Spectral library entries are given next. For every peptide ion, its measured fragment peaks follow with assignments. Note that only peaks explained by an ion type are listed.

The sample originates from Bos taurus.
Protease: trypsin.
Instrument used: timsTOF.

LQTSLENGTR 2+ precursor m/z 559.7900
242.15|6.9 b2
413.20|2.5 b4-NH3
447.23|6.8 y4
494.24|13.0 y9-H2O(2+)
576.27|7.3 y5
689.35|17.6 y6
776.38|27.3 y7
859.42|4.1 y8-H2O
877.43|100.0 y8
988.47|13.8 y9-NH3
1005.50|3.9 y9
Estimated probability: 99%